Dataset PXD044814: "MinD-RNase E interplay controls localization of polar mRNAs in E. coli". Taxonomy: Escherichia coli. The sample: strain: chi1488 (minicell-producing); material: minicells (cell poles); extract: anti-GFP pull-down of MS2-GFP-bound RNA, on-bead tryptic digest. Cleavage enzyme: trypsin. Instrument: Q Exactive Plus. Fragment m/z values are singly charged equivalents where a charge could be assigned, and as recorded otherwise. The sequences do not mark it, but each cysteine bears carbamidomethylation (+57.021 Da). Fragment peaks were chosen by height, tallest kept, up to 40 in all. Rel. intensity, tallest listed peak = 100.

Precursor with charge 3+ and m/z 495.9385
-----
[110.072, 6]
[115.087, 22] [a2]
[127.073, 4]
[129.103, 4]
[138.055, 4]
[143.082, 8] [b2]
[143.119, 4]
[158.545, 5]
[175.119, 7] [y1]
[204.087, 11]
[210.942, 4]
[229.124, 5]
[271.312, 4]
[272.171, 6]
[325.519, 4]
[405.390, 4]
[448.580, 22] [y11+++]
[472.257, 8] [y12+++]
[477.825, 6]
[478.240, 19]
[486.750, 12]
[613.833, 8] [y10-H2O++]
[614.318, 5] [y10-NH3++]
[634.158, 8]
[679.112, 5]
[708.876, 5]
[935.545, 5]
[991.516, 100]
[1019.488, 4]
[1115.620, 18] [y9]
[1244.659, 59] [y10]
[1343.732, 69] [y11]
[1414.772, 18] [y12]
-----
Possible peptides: {"AAVEENKKAQLER": "good"}
Molecular formula: C62H108N20O22; Theoretical neutral mass: 1484.7947 Da; Share of listed intensity explained: 52%; Bond coverage: 5 of 12; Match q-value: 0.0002; From protein: Uncharacterized protein YaiL (yaiL, P51024); Protein positions: 40-52; Protein's organism: Escherichia coli; Measured neutral mass: 1484.794 Da; Residues the ladder does not order: E5-E12